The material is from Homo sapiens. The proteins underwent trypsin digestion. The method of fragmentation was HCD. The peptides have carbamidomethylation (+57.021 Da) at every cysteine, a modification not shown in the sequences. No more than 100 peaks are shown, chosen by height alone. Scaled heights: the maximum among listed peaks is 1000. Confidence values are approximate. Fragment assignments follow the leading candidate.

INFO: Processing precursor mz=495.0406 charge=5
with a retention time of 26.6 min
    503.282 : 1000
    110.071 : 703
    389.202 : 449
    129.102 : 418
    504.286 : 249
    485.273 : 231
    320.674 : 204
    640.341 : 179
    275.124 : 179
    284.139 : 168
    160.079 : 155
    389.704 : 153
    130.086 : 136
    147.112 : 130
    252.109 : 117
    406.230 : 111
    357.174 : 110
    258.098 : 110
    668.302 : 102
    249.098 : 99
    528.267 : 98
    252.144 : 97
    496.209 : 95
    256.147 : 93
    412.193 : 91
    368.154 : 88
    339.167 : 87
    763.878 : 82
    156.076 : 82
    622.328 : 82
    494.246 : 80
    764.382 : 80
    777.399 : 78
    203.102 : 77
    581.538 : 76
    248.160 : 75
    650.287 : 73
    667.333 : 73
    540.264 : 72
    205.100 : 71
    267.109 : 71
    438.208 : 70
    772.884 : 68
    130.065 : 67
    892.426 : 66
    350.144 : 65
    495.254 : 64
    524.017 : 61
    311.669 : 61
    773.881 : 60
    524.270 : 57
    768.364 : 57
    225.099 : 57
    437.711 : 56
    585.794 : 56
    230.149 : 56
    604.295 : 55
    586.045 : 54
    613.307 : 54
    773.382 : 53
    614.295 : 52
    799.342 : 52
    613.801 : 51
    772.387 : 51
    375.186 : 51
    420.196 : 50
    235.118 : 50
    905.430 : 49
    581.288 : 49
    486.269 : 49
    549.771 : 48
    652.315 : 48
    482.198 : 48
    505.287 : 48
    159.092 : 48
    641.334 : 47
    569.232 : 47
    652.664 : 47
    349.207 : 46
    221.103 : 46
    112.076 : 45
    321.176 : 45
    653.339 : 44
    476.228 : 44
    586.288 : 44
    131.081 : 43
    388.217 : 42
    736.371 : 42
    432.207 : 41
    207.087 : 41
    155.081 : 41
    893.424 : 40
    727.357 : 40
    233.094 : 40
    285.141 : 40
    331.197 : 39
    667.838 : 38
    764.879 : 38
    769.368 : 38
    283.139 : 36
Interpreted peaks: y1 (147.112) | y2 (248.160) | y3 (349.207) | y4 (406.230) | y5 (503.282) | y5 2+ (252.144) | y6 (640.341) | y6 2+ (320.674) | y7 (777.399) | y7 2+ (389.202) | y8 (892.426) | y13 2+ (772.884) | b2 (233.094) | b7 (799.342) | y1-H2O (129.102) | y1-NH3 (130.086) | y2-H2O (230.149) | y3-H2O (331.197) | y4-H2O (388.217) | y5-H2O (485.273) | y6-H2O (622.328) | y6-H2O 2+ (311.669) | y8-H2O 2+ (437.711) | y8-NH3 2+ (438.208) | y13-H2O 2+ (763.878) | a2 (205.100) | int PG (155.081) | int TT (203.102) | int HP (235.118) | int EH-H2O (249.098) | int HN (252.109) | int EH (267.109) | int HH (275.124) | int PW (284.139) | int TEH-H2O (350.144) | int QLN[+0.9840] (357.174) | int TEH (368.154) | int TEHN (482.198) | int PWQQL (653.339) | int PWQQLN[+0.9840] (768.364) | imm. H (110.071) | imm. W (159.092) | int PW 13C (285.141) | y6 2+ 13C (321.176) | y7 2+ 13C (389.704) | y5 13C (504.286) | y5 13C2 (505.287) | y13-H2O 2+ 13C (764.382) | y13-H2O 2+ 13C2 (764.879) | int PWQQLN[+0.9840] 13C (769.368) | y13 2+ 13C (773.382) | y13 2+ 13C2 (773.881) | y8 13C (893.424)
Best candidate: MTEHNSVKPWQQLN[+0.9840]HHPGTTK
Conf.: probable, 95%
PTMs: deamidation on N14
Calculated mass: 2470.1812 Da
Mass error: -5.9 ppm
Intensity explained: 70%
Bond coverage: 11 of 20
Precursor neutral mass: 2470.167 Da